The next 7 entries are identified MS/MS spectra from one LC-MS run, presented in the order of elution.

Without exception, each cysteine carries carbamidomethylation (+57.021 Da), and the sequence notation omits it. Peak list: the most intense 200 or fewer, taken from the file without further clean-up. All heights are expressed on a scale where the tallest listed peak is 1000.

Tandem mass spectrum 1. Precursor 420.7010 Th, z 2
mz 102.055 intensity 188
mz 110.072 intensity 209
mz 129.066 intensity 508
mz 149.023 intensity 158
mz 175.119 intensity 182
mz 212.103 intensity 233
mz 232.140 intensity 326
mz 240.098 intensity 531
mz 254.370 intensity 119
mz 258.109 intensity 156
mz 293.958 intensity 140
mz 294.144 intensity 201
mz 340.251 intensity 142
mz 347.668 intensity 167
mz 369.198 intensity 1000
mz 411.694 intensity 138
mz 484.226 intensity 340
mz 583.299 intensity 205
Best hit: EQVDHGR
Conf.: 99%
Fragment assignments: 175.119 -> y1 | 232.140 -> y2 | 369.198 -> y3 | 484.226 -> y4 | 583.299 -> y5 | 258.109 -> b2 | 347.668 -> y6-NH3++ | 240.098 -> b2-H2O | 102.055 -> a1 | 411.694 -> p-H2O++ | 110.072 -> H immonium

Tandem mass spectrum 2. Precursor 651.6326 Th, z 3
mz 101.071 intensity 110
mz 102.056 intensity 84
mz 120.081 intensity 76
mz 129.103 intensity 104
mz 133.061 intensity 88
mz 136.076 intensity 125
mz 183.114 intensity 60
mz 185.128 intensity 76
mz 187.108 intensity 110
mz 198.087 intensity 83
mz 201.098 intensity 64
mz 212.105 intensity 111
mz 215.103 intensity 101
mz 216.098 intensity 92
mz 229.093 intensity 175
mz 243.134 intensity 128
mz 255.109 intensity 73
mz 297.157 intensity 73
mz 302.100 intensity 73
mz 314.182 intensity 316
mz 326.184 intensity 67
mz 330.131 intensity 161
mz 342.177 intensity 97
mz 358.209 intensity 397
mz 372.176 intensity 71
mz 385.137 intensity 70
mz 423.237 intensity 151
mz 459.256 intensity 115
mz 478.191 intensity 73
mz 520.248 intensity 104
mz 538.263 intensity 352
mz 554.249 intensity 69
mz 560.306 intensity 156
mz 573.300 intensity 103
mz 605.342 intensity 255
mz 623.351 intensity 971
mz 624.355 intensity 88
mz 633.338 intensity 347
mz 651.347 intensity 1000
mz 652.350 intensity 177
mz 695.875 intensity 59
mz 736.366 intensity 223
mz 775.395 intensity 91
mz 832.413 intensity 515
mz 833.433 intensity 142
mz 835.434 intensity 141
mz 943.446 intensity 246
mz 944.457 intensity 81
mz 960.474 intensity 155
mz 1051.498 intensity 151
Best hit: VDDATGQSQSEVYNTPNK
Conf.: 90%
Fragment assignments: 358.209 -> y3 | 459.256 -> y4 | 573.300 -> y5 | 736.366 -> y6 | 835.434 -> y7 | 1051.498 -> y9 | 215.103 -> b2 | 330.131 -> b3 | 129.103 -> y1-H2O | 187.108 -> a2 | 302.100 -> DDA internal | 101.071 -> Q immonium | 102.056 -> E immonium | 136.076 -> Y immonium

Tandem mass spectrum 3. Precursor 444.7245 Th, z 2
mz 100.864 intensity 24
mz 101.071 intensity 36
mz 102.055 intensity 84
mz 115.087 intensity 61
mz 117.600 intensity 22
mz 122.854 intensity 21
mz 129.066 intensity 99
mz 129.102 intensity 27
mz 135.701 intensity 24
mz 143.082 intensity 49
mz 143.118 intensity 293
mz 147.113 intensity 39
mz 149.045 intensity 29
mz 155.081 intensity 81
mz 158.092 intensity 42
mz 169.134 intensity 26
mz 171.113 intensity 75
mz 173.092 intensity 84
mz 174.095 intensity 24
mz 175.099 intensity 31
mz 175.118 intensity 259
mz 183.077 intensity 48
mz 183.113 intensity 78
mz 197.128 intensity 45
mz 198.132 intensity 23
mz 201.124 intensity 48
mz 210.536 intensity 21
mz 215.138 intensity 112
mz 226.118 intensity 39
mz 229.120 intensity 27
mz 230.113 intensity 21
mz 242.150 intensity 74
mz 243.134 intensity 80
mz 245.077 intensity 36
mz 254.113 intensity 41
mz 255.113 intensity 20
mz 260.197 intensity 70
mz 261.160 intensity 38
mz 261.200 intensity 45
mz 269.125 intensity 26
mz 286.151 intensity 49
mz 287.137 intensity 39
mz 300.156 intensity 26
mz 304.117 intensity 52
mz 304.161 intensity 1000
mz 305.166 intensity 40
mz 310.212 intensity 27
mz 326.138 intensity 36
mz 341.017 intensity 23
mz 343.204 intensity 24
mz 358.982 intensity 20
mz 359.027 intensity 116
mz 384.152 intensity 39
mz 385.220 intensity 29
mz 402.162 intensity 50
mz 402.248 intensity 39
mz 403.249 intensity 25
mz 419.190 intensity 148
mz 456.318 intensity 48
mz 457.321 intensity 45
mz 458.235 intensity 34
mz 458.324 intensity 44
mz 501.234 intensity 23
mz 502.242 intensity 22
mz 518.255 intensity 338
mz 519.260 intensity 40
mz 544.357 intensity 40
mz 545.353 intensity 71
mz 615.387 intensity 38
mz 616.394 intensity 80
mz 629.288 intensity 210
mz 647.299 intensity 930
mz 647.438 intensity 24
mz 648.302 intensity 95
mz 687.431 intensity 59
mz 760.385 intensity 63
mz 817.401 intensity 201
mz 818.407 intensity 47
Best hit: AGIEVDER
Conf.: 99%
Fragment assignments: 175.118 -> y1 | 304.161 -> y2 | 419.190 -> y3 | 518.255 -> y4 | 647.299 -> y5 | 760.385 -> y6 | 817.401 -> y7 | 129.066 -> b2 | 242.150 -> b3 | 158.092 -> y1-NH3 | 286.151 -> y2-H2O | 287.137 -> y2-NH3 | 402.162 -> y3-NH3 | 501.234 -> y4-NH3 | 629.288 -> y5-H2O | 101.071 -> a2 | 143.118 -> GI-CO internal | 171.113 -> GI internal | 215.138 -> IE-CO internal | 243.134 -> IE internal | 245.077 -> DE internal | 300.156 -> GIE internal | 102.055 -> E immonium | 305.166 -> y2 isotope | 519.260 -> y4 isotope | 648.302 -> y5 isotope | 818.407 -> y7 isotope

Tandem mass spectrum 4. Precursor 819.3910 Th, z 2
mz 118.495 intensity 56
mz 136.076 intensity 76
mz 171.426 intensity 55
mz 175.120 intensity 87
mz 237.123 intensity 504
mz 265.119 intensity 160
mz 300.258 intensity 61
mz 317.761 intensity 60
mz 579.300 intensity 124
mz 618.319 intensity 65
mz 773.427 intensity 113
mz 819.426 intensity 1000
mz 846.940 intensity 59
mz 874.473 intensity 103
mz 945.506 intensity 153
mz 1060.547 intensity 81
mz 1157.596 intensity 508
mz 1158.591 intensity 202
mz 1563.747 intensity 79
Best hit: TYTDPDATANAAISAR
Conf.: 90%
Fragment assignments: 175.120 -> y1 | 773.427 -> y8 | 874.473 -> y9 | 945.506 -> y10 | 1060.547 -> y11 | 1157.596 -> y12 | 579.300 -> y12++ | 265.119 -> b2 | 237.123 -> a2 | 136.076 -> Y immonium | 1158.591 -> y12 isotope

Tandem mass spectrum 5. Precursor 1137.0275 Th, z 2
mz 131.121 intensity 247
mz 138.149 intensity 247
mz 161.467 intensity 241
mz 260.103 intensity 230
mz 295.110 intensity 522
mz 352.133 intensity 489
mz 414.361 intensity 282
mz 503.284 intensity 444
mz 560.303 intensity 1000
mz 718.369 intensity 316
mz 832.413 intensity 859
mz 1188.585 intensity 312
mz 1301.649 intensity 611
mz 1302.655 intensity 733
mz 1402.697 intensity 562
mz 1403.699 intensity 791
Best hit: M(+15.99)FGAM(+15.99)TSLTGGGGLQGGSAGPSTAK
Conf.: 90%
Fragment assignments: 503.284 -> y5 | 560.303 -> y6 | 718.369 -> y8 | 832.413 -> y10 | 1301.649 -> y16 | 1402.697 -> y17 | 295.110 -> b2 | 352.133 -> b3 | 1302.655 -> y16 isotope | 1403.699 -> y17 isotope

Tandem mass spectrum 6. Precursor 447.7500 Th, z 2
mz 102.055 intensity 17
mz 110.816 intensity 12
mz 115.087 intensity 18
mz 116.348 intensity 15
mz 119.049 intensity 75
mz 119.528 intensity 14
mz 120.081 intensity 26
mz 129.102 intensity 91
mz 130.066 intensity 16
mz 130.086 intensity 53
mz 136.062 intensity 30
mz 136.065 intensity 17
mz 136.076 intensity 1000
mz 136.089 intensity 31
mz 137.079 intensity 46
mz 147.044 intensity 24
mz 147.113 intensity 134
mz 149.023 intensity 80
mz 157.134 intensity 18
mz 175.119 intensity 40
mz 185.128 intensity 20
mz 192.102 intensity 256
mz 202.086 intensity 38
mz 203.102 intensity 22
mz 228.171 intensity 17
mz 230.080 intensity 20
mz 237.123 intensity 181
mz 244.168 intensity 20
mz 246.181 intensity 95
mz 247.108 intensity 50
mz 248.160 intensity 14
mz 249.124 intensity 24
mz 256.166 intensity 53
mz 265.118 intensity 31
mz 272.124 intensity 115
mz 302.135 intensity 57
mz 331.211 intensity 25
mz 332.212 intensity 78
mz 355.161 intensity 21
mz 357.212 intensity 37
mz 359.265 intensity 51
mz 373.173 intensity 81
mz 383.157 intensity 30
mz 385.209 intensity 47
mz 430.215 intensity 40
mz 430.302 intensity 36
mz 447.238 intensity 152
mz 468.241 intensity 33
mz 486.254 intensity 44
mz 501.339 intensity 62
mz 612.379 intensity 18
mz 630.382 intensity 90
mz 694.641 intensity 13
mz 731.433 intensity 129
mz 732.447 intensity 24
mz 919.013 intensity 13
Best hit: YTEAALVK
Conf.: 99%
Fragment assignments: 147.113 -> y1 | 246.181 -> y2 | 359.265 -> y3 | 430.302 -> y4 | 501.339 -> y5 | 630.382 -> y6 | 731.433 -> y7 | 265.118 -> b2 | 129.102 -> y1-H2O | 130.086 -> y1-NH3 | 228.171 -> y2-H2O | 357.212 -> y7-H2O++ | 247.108 -> b2-H2O | 237.123 -> a2 | 157.134 -> AL-CO internal | 185.128 -> AL internal | 256.166 -> AAL internal | 272.124 -> EAA internal | 302.135 -> TEA internal | 373.173 -> TEAA internal | 385.209 -> EAAL internal | 102.055 -> E immonium | 136.076 -> Y immonium | 137.079 -> Y immonium isotope

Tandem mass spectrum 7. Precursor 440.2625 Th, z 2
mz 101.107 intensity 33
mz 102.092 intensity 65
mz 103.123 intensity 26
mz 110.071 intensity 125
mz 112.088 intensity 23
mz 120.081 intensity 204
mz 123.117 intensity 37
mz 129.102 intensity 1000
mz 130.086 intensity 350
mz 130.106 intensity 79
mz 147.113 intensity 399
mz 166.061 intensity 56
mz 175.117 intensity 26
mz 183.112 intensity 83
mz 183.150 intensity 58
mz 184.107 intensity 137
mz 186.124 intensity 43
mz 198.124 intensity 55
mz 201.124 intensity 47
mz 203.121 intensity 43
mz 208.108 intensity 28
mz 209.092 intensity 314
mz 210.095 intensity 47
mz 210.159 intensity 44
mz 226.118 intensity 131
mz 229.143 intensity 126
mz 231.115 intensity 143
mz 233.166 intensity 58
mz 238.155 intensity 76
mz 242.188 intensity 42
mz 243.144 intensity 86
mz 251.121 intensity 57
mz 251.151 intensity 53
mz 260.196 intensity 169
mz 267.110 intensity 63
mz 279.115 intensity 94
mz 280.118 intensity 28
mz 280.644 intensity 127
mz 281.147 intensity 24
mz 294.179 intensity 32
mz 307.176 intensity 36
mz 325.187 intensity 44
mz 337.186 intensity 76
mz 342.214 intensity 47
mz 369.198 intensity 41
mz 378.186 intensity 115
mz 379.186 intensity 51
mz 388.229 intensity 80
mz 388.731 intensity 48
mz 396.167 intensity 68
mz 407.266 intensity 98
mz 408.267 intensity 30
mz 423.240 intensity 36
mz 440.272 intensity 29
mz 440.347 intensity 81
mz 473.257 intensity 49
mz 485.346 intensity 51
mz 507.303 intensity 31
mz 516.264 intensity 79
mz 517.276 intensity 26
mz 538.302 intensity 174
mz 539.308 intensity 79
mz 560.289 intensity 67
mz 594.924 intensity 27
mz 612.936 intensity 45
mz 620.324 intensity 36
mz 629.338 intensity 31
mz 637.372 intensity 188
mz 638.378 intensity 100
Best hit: NKVMFLK
Conf.: 90%
Fragment assignments: 147.113 -> y1 | 260.196 -> y2 | 407.266 -> y3 | 538.302 -> y4 | 637.372 -> y5 | 243.144 -> b2 | 342.214 -> b3 | 473.257 -> b4 | 620.324 -> b5 | 129.102 -> y1-H2O | 130.086 -> y1-NH3 | 242.188 -> y2-H2O | 226.118 -> b2-NH3 | 325.187 -> b3-NH3 | 378.186 -> VMF internal | 101.107 -> K immonium | 120.081 -> F immonium | 130.106 -> y1-H2O isotope | 379.186 -> VMF internal isotope | 408.267 -> y3 isotope | 539.308 -> y4 isotope | 638.378 -> y5 isotope

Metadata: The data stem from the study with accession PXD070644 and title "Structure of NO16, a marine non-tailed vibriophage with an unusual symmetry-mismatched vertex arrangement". Organisms in this study: Vibrio anguillarum and Elsinorevirus NO16. Experimental condition: strain: NO16; material: purified virions; extract: S-Trap trypsin digestion; genome: MH730557. Protease for the digest: trypsin. Spectra were recorded on Orbitrap Exploris 240 using HCD fragmentation.